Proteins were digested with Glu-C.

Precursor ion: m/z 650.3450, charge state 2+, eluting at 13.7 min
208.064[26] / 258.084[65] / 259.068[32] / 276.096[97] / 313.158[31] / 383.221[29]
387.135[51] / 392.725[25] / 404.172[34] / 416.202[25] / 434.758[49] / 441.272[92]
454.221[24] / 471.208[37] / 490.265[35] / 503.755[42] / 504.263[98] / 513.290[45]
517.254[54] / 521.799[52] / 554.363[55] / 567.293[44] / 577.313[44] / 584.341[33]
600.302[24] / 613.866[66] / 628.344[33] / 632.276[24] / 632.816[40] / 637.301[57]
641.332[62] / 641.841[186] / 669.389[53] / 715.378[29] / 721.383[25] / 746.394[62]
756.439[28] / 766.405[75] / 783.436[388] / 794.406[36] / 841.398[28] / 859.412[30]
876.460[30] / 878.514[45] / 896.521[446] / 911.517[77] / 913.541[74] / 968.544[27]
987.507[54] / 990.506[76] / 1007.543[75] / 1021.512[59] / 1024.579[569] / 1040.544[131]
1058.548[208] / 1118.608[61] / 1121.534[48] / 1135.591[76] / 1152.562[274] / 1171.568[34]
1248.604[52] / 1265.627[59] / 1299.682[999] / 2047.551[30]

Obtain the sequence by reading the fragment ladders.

Precursor m/z = 650.3450, charge = 2+, neutral mass = 1298.675 Da.

y series, C-terminal residue first, counted from water plus a proton (19.018):
y? 404.172: +385.154 = an unassigned stretch
y? 517.254: +113.082 = L/I
y? 859.412: +342.158 = an unassigned stretch
y? 987.507: +128.095 = K
y? 1058.548: +71.041 = A
Subtract the last y ion from the whole peptide (MH+): 241.13 = a mass that would fit L/I + Q

b ladder, starting at 1.007 for a proton, read from the N-terminus:
b? 554.363: +553.356 = an unassigned stretch
b? 669.389: +115.026 = D
b? 783.436: +114.047 = N
b? 896.521: +113.085 = L/I
b? 1024.579: +128.058 = Q
From the last b ion to the whole peptide (MH+, less water): 257.09 = a mass that would fit E + Q

Across the two ladders, b 554.363 to the complement of y 859.412: 113.09 = L/I

Sequence with mass gaps: {241.13}AKLDNLQ{257.09}. L is written for L/I.

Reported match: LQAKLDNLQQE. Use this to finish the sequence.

241.13: LQ, 241.143 by calculation
257.09: QE, 257.101 by calculation
Peptide mass: 1298.683 Da (calculated).

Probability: 0.99
Explained peaks: b7-H2O++ = 383.22, y3 = 404.17, y4 = 517.25, b5 = 554.36, precursor-H2O++ = 641.33, precursor-NH3++ = 641.84, b6 = 669.39, b7-NH3 = 766.41, b7 = 783.44, y7-H2O = 841.40, y7 = 859.41, b8-H2O = 878.51, b8 = 896.52, y8 = 987.51, b9-NH3 = 1007.54, b9 = 1024.58, y9-H2O = 1040.54, y9 = 1058.55, b10-NH3 = 1135.59, precursor = 1299.68